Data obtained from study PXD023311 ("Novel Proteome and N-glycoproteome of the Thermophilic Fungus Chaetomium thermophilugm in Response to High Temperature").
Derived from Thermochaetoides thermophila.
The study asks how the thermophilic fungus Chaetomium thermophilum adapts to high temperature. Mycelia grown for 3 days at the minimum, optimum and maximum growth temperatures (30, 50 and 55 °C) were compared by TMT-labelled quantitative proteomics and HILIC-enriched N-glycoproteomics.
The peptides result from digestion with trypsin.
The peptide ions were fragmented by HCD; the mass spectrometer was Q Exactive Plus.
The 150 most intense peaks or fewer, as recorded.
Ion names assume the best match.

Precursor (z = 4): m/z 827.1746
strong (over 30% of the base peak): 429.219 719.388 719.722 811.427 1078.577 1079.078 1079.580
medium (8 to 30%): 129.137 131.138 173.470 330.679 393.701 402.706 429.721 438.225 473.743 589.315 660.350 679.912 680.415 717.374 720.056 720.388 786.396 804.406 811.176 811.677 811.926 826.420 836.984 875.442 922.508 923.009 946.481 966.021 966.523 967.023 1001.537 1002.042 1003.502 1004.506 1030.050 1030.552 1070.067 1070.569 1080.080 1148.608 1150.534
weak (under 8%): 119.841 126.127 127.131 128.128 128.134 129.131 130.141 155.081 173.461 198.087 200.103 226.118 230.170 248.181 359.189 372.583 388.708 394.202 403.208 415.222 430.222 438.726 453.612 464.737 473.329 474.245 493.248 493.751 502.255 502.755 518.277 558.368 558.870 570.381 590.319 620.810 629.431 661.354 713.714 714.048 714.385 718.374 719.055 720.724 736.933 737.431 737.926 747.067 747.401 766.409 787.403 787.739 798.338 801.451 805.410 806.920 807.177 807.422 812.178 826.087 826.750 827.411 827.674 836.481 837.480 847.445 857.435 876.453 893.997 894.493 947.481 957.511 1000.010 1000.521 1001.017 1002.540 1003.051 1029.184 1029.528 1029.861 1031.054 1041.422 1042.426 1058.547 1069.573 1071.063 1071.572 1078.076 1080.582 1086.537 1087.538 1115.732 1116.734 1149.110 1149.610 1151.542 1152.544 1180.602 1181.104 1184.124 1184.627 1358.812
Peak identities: 126.13 [reporter ion] | 127.13 [reporter ion] | 128.13 [reporter ion] | 128.13 [reporter ion] | 129.13 [reporter ion] | 129.14 [reporter ion] | 130.14 [reporter ion] | 131.14 [reporter ion] | 155.08 [PG internal] | 200.10 [AQ internal] | 226.12 [PGA internal] | 230.17 [cleaved tag] | 372.58 [y5^3+] | 453.61 [y7^3+] | 473.33 [y2] | 518.28 [b4] | 558.37 [y5^2+] | 558.87 [y5^2+ isotope] | 589.32 [b5] | 590.32 [b5 isotope] | 629.43 [y3] | 660.35 [b6] | 661.35 [b6 isotope] | 679.91 [y7^2+] | 680.42 [y7^2+ isotope] | 717.37 [b7] | 718.37 [b7 isotope] | 719.39 [y16^3+] | 719.72 [y16^3+ isotope] | 720.06 [y16^3+ 2nd isotope] | 720.39 [y16^3+ 3rd isotope] | 737.43 [y8^2+] | 786.40 [b8-H2O] | 787.40 [b8-H2O isotope] | 801.45 [y9^2+] | 804.41 [b8] | 805.41 [b8 isotope] | 811.18 [parent-CH4SO^4+] | 811.43 [parent-CH4SO^4+ isotope] | 811.68 [parent-CH4SO^4+ 2nd isotope] | 811.93 [parent-CH4SO^4+ 3rd isotope] | 836.98 [y10^2+] | 837.48 [y10^2+ isotope] | 847.45 [a9] | 857.44 [b9-H2O] | 875.44 [b9] | 876.45 [b9 isotope] | 894.00 [y11^2+] | 894.49 [y11^2+ isotope] | 922.51 [y12^2+] | 923.01 [y12^2+ isotope] | 946.48 [b10] | 947.48 [b10 isotope] | 957.51 [y13-NH3^2+] | 966.02 [y13^2+] | 966.52 [y13^2+ isotope] | 967.02 [y13^2+ 2nd isotope] | 1001.54 [y14^2+] | 1002.04 [y14^2+ isotope] | 1002.54 [y14^2+ 2nd isotope] | 1003.50 [b11] | 1004.51 [b11 isotope] | 1030.05 [y15^2+] | 1030.55 [y15^2+ isotope] | 1031.05 [y15^2+ 2nd isotope] | 1069.57 [y16-H2O^2+] | 1070.07 [y16-NH3^2+] | 1070.57 [y16-NH3^2+ isotope] | 1071.06 [y16-NH3^2+ 2nd isotope] | 1071.57 [y16-NH3^2+ 3rd isotope] | 1078.58 [y16^2+] | 1079.08 [y16^2+ isotope] | 1079.58 [y16^2+ 2nd isotope] | 1080.08 [y16^2+ 3rd isotope] | 1086.54 [b12-CH4SO] | 1087.54 [b12-CH4SO isotope] | 1115.73 [y5] | 1116.73 [y5 isotope] | 1148.61 [y18-CH4SO^2+] | 1149.11 [y18-CH4SO^2+ isotope] | 1149.61 [y18-CH4SO^2+ 2nd isotope] | 1150.53 [b12] | 1151.54 [b12 isotope] | 1152.54 [b12 2nd isotope] | 1180.60 [y18^2+] | 1181.10 [y18^2+ isotope] | 1358.81 [y7]
ID: [TMT6plex]-GGSSAAGSAAGM[Oxidation]PGASGNAQN[Deamidated]QDK[TMT6plex]ERPK[TMT6plex]
Probability correct: 0.90
Other contenders: [TMT6plex]-GGSSAAGSAAGM[Oxidation]PGASGN[Deamidated]AQNQDK[TMT6plex]ERPK[TMT6plex] (prob. 0.05)
Localization is not certain.
Modifications: a TMT 6/10/11-plex tag on the N-terminus, oxidation on M12, deamidation on N21, a TMT 6/10/11-plex tag on K24 and a TMT 6/10/11-plex tag on K28
Molecular formula: C126[13C]12H228N39[15N]3O49S
Calculated mass: 3304.6675 Da
Matched intensity: 76%
Taxon: Chaetomium thermophilum